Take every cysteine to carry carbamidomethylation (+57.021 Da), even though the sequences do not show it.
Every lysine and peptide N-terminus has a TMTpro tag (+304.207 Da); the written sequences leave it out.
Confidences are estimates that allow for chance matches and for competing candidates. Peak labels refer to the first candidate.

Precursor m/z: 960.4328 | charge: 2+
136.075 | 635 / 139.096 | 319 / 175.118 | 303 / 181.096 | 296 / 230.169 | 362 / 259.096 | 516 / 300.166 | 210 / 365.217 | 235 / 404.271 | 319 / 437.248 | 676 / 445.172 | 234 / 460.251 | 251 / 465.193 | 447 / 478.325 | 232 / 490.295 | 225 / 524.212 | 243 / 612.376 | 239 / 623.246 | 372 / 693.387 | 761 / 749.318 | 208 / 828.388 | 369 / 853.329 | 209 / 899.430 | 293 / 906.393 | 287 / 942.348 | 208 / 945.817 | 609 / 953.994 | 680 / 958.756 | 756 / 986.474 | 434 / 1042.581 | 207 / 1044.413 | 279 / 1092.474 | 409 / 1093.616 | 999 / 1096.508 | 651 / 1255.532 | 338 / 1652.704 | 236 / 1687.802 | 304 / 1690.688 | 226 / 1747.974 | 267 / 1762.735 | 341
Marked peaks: y1 +R at 175.118, y8 at 906.393, y9 +W at 1092.474, y10 +Y at 1255.532, b4 at 828.388, a1 at 437.248, imm Y at 136.075
Interpretation: CAEYWPSMEEGTR (90%)
Mods: only the fixed ones
Elemental formula: C76[13C]7H123N19[15N]2O27S2
Monoisotopic mass: 1918.8514 Da
Mass error: -0.2 ppm
Backbone bonds with an ion: 4 of 12
Observed mass: 1918.851 Da
Order not fixed by the main ion series: C1-E3, P6-T12

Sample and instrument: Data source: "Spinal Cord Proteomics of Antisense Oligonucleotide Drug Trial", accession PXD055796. Material from Homo sapiens was analysed. Experimental condition: run type: fraction series; material: spinal cord tissue; extract: high-pH reversed-phase peptide fraction; fraction: 55. The protein sample was treated with trypsin for digestion. Spectra were recorded on Orbitrap Astral using HCD fragmentation.